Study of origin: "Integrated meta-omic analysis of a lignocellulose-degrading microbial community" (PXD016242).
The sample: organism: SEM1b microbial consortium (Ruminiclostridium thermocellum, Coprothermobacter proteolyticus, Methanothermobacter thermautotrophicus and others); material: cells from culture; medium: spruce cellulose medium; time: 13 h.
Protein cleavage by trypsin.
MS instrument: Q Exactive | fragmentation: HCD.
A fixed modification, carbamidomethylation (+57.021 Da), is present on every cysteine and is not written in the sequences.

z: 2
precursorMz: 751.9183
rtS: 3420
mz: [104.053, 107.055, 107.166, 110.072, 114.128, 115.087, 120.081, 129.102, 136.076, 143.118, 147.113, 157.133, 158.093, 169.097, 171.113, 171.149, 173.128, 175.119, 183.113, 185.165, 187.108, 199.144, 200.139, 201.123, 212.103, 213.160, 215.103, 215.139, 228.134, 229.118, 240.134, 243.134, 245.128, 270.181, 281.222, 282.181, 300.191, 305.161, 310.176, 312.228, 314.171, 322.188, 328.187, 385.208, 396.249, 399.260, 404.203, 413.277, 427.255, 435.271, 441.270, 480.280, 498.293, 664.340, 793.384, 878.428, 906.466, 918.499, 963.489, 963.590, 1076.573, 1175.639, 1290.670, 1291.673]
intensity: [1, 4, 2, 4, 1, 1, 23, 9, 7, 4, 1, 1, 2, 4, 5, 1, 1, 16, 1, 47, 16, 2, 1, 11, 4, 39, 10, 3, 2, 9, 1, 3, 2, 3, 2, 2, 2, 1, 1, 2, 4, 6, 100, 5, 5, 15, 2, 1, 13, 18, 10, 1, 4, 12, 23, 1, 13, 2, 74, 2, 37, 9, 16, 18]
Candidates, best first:
1. VLDVLGIENDLFR, probability 99%
Molecular formula: C68H111N17O21 | Theoretical neutral mass: 1501.8140 Da | Error: +5.3 ppm | Cleavages seen: 10 of 12 | Taxon: Methanothermobacter thermautotrophicus | Observed mass: 1501.822 Da
Identified fragments: imm. F (120.08) | LG-CO internal (143.12) | y1-NH3 (158.09) | LG internal (171.11) | y1 (175.12) | a2 (185.17) | DV-CO internal (187.11) | LD-CO internal (201.12) | b2 (213.16) | DV internal (215.10) | IE-CO internal (215.14) | LD internal (229.12) | IE internal (243.13) | VLG internal (270.18) | a3 (300.19) | y2-NH3 (305.16) | b3-H2O (310.18) | y2 (322.19) | b3 (328.19) | DVLG internal (385.21) | a4 (399.26) | b4 (427.26) | y3 (435.27) | LDVL internal (441.27) | y5 (664.34) | y6 (793.38) | y7 (906.47) | y8 (963.49) | y9 (1076.57) | y10 (1175.64) | y11 (1290.67) | y11 isotope (1291.67)